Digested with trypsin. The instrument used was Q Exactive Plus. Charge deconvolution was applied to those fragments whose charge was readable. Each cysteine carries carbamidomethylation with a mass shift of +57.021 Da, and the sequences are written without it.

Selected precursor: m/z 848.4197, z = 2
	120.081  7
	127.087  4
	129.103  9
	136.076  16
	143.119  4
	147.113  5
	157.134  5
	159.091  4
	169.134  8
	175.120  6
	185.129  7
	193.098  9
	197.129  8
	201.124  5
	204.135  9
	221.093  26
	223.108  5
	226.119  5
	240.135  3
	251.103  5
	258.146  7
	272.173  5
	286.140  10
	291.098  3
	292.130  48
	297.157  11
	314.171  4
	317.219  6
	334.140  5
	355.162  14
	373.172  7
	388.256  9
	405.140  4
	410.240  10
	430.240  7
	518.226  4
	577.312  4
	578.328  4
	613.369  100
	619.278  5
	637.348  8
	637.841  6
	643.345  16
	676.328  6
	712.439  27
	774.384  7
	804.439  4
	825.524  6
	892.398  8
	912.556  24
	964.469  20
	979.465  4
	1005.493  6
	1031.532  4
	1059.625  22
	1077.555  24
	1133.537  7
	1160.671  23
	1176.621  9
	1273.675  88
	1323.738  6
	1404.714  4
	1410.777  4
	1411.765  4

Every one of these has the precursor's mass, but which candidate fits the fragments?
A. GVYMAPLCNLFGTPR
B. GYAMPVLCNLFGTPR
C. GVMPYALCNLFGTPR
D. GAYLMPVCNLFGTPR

(B)
Matching b and y ions: 8 for A, 13 for B, 8 for C and 9 for D.

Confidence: 0.99
Peak assignments: y11+ at 1273.675 | b3+ at 292.130 | b2+ at 221.093 | y9+ at 1077.555 | y8+ at 964.469 | imm(Y) at 136.076 | a2+ at 193.098 | y10+ at 1176.621 | y11++ at 637.348 | imm(F) at 120.081 | y4+ at 430.240 | y1+ at 175.120 | y2+ at 272.173 | y12+ at 1404.714 | y5+ at 577.312 | y7+ at 804.439